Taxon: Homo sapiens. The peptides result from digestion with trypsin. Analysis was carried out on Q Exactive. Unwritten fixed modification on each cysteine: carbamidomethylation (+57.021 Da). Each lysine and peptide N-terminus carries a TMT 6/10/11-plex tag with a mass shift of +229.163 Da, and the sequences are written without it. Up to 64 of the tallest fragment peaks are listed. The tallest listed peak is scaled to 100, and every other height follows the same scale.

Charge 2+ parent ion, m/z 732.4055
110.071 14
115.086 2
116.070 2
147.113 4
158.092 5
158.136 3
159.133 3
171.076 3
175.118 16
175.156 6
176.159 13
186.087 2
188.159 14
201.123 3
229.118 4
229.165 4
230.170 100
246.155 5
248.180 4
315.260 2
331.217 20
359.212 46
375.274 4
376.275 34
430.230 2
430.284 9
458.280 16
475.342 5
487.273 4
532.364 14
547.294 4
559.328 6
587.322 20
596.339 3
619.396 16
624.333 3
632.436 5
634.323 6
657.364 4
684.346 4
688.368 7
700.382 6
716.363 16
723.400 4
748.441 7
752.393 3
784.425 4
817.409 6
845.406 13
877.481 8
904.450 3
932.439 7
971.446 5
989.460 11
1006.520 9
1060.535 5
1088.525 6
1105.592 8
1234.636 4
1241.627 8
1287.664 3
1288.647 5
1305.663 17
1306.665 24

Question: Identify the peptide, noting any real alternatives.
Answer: EVEEESGVK, confident, 99%

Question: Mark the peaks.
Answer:
- whole tag, 230.170
- b1+, 359.212
- y1+, 376.275
- a1+, 331.217
- b3+, 587.322
- y4+, 619.396
- b2+, 458.280
- b4+, 716.363
- y3+, 532.364
- b5+, 845.406
- b7+, 989.460
- a2+, 430.284
- y7+, 1006.520
- y6+, 877.481
- y8+, 1105.592
- a4+, 688.368
- b6+, 932.439
- y5+, 748.441
- a3+, 559.328
- b8+, 1088.525
- a5+, 817.409
- y2+, 475.342
- b7-H2O+, 971.446
- a8+, 1060.535
- internal VE, 229.118
- precursor-H2O++, 723.400
- internal VE-CO, 201.123

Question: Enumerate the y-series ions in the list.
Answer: y1, y2, y3, y4, y5, y6, y7 and y8.

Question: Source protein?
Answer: NAD-capped RNA hydrolase NUDT12 (NUDT12, Q9BQG2), residues 370 to 378.

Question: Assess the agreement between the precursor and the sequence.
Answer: Since the calculated m/z is 732.4033, the error works out to +3.0 ppm.